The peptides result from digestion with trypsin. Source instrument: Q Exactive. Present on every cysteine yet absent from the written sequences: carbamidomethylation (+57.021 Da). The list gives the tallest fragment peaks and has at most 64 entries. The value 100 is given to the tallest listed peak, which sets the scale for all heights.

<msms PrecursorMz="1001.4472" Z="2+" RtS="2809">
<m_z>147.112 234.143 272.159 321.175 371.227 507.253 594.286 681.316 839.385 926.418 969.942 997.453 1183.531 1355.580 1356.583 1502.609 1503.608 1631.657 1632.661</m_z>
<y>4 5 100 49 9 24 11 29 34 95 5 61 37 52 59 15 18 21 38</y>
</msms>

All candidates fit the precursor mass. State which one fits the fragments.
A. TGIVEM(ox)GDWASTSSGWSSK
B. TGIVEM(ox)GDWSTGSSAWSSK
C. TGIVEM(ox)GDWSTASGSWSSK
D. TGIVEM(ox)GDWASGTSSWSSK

D, namely TGIVEM(ox)GDWASGTSSWSSK. A count of matched b and y ions gives 13 for A, 11 for B, 12 for C and 15 for D.

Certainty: very strong
Identified fragments:
y1+	147.112
y2+	234.143
y3+	321.175
y4+	507.253
y5+	594.286
y6+	681.316
y8+	839.385
y9+	926.418
y10+	997.453
y11+	1183.531
y13+	1355.580
y14+	1502.609
y15+	1631.657
b3+	272.159
b4+	371.227
y13+ isotope	1356.583
y14+ isotope	1503.608
y15+ isotope	1632.661